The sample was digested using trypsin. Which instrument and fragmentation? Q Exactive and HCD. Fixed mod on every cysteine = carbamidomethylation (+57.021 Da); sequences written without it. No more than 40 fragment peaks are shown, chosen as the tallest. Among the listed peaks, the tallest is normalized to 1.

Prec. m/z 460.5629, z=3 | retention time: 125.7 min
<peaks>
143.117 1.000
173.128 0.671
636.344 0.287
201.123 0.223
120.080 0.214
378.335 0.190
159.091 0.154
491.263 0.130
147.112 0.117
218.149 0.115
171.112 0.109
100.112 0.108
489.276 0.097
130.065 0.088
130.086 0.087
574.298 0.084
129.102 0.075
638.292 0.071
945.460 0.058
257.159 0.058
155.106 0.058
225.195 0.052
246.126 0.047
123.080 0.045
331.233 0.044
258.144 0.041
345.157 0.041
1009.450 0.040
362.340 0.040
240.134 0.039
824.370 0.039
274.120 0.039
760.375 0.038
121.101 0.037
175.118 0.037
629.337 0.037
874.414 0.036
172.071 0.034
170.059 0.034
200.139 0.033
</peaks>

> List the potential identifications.
GISLANWM[Oxidation]CLAK
Posterior probability: 99%

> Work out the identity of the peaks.
  143.12 a2
  201.12 y2-NH3
  159.09 immonium W
  491.26 y4
  147.11 y1
  218.15 y2
  171.11 b2
  130.09 y1-NH3
  574.30 y5-CH4SO
  129.10 y1-H2O
  638.29 y5
  945.46 y8-CH4SO
  246.13 internal CL-CO
  331.23 y3
  258.14 b3
  345.16 internal CLA
  1009.45 y8
  240.13 b3-H2O
  824.37 y6
  274.12 internal CL
  760.38 y6-CH4SO
  874.41 y7-CH4SO
  200.14 y2-H2O

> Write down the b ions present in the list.
b2 and b3.

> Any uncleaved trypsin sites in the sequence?
It has none.